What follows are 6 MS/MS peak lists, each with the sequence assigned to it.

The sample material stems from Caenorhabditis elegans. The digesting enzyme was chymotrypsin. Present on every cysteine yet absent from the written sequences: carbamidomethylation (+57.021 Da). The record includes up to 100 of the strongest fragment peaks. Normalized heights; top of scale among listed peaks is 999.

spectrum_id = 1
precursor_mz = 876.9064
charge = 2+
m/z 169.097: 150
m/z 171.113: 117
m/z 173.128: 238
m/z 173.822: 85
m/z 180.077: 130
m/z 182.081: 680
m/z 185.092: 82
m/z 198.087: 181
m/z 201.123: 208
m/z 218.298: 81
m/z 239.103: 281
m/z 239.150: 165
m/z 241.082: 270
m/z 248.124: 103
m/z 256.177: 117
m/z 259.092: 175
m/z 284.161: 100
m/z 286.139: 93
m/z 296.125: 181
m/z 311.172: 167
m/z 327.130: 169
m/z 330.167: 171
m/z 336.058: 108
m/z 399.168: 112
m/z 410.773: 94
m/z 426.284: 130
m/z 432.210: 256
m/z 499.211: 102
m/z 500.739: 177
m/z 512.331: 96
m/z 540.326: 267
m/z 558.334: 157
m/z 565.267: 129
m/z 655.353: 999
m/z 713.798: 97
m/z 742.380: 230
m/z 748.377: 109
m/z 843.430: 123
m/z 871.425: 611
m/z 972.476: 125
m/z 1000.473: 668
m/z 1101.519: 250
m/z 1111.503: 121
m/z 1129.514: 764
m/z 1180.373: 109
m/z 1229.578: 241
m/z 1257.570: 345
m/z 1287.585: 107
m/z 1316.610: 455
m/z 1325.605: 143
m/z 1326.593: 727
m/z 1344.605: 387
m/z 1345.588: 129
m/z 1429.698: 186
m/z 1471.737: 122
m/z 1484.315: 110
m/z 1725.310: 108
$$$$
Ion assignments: 182.081 [y1], 239.103 [y2], 296.125 [y3], 256.177 [b2], 426.284 [b4], 540.326 [b5], 655.353 [b6], 742.380 [b7], 871.425 [b8], 1000.473 [b9], 500.739 [b9²⁺], 1129.514 [b10], 1257.570 [b11], 1344.605 [b12], 239.150 [b2-NH3], 1111.503 [b10-H2O], 1326.593 [b12-H2O], 512.331 [a5], 843.430 [a8], 972.476 [a9], 1101.519 [a10], 1229.578 [a11], 1316.610 [a12], 171.113 [VA internal], 173.128 [SI-CO internal], 201.123 [SI internal], 241.082 [EE-H2O internal], 259.092 [EE internal]
Interpretation: VRVANN[+0.9840]SEEEQSIGGY [0.95]
Molecular formula: C72H113N21O30
Precursor error: +1.2 ppm
Source protein: Lamin-1 (lmn-1, Q21443)

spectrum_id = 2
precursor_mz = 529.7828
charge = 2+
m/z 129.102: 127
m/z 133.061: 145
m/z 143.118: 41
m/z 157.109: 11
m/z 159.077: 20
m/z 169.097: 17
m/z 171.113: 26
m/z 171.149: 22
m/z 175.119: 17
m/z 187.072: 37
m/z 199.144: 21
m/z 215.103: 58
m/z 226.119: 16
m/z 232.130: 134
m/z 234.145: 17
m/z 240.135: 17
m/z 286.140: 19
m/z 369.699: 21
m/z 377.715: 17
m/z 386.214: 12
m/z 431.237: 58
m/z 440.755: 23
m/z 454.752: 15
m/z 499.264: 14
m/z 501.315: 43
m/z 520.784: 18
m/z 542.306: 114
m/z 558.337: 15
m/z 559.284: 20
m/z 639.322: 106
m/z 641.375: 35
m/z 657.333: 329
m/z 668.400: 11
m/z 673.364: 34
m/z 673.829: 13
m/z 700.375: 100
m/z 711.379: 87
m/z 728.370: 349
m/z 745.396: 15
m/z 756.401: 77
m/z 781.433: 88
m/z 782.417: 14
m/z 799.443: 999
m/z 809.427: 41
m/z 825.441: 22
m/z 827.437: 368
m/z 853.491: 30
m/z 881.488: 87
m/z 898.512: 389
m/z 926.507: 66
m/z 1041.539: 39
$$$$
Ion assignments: 133.061 [y1], 232.130 [y2], 542.306 [b5], 657.333 [b6], 728.370 [b7], 827.437 [b8], 926.507 [b9], 215.103 [y2-NH3], 639.322 [b6-H2O], 809.427 [b8-H2O], 454.752 [b9-H2O²⁺], 700.375 [a7], 799.443 [a8], 898.512 [a9], 520.784 [p-H2O²⁺], 143.118 [AV-CO internal], 159.077 [GE-CO internal], 171.113 [AV internal], 171.149 [VV-CO internal], 187.072 [GE internal], 199.144 [VV internal], 286.140 [DAV internal]
Interpretation: RAGEKDAVVN [0.99]
Molecular formula: C43H75N15O16
Precursor error: -0.5 ppm
Source protein: Annexin (nex-1, G5EEA8)

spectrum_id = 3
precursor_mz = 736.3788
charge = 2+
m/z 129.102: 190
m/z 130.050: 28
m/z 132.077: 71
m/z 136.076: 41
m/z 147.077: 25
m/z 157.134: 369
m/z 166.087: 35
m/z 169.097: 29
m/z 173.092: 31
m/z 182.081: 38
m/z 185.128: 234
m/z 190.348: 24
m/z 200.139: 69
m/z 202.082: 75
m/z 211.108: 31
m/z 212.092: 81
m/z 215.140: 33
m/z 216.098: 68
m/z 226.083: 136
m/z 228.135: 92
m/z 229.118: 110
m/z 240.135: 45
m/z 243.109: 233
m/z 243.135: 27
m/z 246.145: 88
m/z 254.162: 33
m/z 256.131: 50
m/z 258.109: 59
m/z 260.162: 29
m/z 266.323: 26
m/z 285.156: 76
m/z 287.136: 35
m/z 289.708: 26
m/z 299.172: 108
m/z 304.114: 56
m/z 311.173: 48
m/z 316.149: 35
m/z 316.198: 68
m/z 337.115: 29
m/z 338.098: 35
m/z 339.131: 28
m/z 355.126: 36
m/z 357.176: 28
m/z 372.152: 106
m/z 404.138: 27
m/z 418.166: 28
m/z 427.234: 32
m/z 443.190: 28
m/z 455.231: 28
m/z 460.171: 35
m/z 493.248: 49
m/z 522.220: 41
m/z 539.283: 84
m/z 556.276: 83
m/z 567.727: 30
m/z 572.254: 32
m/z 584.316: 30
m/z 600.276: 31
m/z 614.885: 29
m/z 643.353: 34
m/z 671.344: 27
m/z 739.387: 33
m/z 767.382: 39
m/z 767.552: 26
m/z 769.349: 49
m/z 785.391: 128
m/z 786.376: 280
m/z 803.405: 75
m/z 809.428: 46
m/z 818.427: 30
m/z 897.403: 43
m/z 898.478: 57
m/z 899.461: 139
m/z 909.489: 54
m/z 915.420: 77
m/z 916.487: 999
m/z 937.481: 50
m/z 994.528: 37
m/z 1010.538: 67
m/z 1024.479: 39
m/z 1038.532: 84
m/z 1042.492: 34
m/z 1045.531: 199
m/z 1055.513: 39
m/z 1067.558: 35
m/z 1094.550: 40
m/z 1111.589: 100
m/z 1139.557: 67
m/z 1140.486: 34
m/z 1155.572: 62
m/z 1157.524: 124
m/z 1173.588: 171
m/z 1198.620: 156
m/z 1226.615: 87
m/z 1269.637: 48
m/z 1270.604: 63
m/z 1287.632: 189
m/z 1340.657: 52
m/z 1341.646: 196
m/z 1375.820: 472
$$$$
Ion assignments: 246.145 [y2], 916.487 [y8], 1045.531 [y9], 1173.588 [y10], 1287.632 [y11], 185.128 [b2], 299.172 [b3], 427.234 [b4], 556.276 [b5], 809.428 [b7], 937.481 [b8], 1038.532 [b9], 1226.615 [b11], 1340.657 [b12], 228.135 [y2-H2O], 229.118 [y2-NH3], 316.149 [y3-NH3], 898.478 [y8-H2O], 899.461 [y8-NH3], 1155.572 [y10-H2O], 1270.604 [y11-NH3], 157.134 [a2], 909.489 [a8], 1010.538 [a9], 1198.620 [a11], 372.152 [NQE internal], 584.316 [PRQTT internal], 671.344 [PRQTTS internal]
Interpretation: ALNQEPRQTTSNL [0.99]
Molecular formula: C60H102N20O23
Precursor error: +0.3 ppm
Source protein: 26S proteasome non-ATPase regulatory subunit 14 (rpn-11, O76577)

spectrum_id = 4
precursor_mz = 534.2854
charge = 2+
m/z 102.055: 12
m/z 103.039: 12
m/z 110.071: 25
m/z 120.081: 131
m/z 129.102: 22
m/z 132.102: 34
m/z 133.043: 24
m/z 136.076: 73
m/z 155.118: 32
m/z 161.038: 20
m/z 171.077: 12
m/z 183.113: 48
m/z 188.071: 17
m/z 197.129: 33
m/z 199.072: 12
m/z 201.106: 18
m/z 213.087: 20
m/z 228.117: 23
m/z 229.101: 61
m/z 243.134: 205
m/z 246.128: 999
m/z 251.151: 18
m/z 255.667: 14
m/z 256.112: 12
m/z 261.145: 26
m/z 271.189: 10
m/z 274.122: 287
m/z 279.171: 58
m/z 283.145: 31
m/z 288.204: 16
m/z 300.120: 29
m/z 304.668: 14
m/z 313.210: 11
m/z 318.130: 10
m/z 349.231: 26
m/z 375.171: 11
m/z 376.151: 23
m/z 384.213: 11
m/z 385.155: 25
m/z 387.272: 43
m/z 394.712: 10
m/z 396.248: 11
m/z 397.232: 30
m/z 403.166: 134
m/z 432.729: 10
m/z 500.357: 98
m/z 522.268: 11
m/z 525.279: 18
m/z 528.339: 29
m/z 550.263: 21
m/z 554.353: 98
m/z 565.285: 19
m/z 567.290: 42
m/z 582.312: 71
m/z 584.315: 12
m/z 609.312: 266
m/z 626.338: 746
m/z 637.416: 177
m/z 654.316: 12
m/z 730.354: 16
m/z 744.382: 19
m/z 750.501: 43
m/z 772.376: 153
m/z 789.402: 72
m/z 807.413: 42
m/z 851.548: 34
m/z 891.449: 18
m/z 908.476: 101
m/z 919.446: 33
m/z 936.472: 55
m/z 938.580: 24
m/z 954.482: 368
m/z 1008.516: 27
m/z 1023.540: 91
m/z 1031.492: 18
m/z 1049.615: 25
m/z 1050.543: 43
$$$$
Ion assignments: 132.102 [y1], 279.171 [y2], 654.316 [y5], 313.210 [b2], 626.338 [b5], 789.402 [b6], 936.472 [b7], 396.248 [b3-H2O], 397.232 [b3-NH3], 609.312 [b5-NH3], 304.668 [b5-H2O²⁺], 772.376 [b6-NH3], 919.446 [b7-NH3], 908.476 [a7], 525.279 [p-H2O²⁺], 376.151 [PDY internal], 120.081 [imm. F], 136.076 [imm. Y]
Interpretation: RRTPDYFL [0.99]
Molecular formula: C49H74N14O13
Precursor error: +0.3 ppm
Source protein: Serine/threonine-protein phosphatase 2A catalytic subunit (let-92, G5EGK8)

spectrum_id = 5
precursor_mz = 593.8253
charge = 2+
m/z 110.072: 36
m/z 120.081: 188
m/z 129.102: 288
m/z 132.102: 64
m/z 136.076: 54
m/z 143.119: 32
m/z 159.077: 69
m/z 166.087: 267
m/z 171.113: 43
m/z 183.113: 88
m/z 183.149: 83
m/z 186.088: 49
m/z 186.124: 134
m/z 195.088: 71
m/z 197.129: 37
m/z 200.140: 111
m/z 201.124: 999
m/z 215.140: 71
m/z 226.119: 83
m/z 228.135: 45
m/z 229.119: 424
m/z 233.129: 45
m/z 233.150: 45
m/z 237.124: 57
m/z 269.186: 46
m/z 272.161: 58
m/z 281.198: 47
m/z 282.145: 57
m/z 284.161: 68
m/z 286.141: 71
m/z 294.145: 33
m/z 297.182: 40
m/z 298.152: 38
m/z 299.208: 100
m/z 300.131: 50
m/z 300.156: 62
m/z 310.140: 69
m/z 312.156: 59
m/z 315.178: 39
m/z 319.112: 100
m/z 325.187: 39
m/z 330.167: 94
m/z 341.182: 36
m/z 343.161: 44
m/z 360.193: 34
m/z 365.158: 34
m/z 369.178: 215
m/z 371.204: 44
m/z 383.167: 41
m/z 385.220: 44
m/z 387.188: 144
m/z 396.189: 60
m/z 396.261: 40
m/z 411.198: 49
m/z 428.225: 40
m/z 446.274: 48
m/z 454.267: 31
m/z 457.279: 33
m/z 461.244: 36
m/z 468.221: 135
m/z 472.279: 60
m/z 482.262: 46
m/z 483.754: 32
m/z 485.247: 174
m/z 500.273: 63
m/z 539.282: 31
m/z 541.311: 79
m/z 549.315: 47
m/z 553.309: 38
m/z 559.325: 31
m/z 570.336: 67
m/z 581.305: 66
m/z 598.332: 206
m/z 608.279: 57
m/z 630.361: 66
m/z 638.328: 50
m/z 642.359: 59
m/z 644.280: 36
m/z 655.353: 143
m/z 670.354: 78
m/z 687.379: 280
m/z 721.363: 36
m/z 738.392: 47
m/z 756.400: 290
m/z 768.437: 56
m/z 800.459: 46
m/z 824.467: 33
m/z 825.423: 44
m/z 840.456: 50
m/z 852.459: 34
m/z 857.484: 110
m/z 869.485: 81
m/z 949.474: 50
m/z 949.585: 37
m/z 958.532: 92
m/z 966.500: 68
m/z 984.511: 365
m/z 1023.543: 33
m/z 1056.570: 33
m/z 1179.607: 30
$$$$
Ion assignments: 630.361 [y7], 687.379 [y8], 800.459 [y9], 857.484 [y10], 958.532 [y11], 229.119 [b2], 330.167 [b3], 387.188 [b4], 500.273 [b5], 984.511 [b11], 300.156 [y3-NH3], 670.354 [y8-NH3], 840.456 [y10-NH3], 312.156 [b3-H2O], 369.178 [b4-H2O], 482.262 [b5-H2O], 539.282 [b6-H2O], 852.459 [b10-H2O], 966.500 [b11-H2O], 483.754 [b11-H2O²⁺], 201.124 [a2], 472.279 [a5], 186.088 [GGA internal], 228.135 [GLG internal], 272.161 [LTG internal], 299.208 [LGK internal], 300.131 [GGAN internal]
Interpretation: DLTGLGKGGANIA [0.99]
Molecular formula: C50H87N15O18
Precursor error: +0.6 ppm
Source protein: V-type proton ATPase subunit D (vha-14, P34462)

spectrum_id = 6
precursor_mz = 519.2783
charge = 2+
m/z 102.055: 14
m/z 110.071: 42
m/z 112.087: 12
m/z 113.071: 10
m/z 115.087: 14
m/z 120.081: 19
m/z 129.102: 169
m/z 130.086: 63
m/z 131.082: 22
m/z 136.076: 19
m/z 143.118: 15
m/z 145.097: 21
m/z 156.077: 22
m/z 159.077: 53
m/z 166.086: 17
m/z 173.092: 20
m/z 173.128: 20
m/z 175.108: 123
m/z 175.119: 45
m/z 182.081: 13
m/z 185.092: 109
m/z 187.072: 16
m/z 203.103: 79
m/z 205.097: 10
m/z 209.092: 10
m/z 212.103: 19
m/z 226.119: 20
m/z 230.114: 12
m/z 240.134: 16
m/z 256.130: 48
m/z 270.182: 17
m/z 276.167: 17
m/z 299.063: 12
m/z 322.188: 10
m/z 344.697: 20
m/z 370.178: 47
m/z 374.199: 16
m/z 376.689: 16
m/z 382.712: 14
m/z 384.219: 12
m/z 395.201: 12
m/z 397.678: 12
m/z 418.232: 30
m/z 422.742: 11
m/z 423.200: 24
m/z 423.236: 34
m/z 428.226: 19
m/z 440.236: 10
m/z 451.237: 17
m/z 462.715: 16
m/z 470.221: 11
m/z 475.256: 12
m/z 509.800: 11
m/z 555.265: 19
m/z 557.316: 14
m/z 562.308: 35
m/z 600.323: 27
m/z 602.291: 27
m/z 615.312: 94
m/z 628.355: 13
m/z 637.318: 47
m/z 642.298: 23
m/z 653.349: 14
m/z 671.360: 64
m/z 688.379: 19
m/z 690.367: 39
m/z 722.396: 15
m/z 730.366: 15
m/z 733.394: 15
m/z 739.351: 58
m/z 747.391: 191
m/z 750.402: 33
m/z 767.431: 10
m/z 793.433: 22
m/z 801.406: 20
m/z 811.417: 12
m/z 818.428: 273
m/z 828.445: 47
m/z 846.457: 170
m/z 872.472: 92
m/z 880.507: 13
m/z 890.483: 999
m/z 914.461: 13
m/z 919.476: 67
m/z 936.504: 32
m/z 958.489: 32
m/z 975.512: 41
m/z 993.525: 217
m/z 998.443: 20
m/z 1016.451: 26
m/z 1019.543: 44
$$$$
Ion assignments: 166.086 [y1], 322.188 [y2], 423.236 [y3], 382.712 [y6²⁺], 418.232 [y7²⁺], 936.504 [y8], 203.103 [b2], 872.472 [b8], 562.308 [y4-NH3], 690.367 [y5-NH3], 747.391 [y6-NH3], 374.199 [y6-NH3²⁺], 818.428 [y7-NH3], 919.476 [y8-NH3], 185.092 [b2-H2O], 256.130 [b3-H2O], 428.226 [b8-NH3²⁺], 175.108 [a2], 212.103 [TAG-H2O internal], 230.114 [TAG internal], 112.087 [imm. R-NH3], 120.081 [imm. F]
Interpretation: TTAGQRTRF [0.99]
Molecular formula: C43H72N16O14
Precursor error: +0.6 ppm
Source protein: Small ribosomal subunit protein uS5 (rps-2, P51403)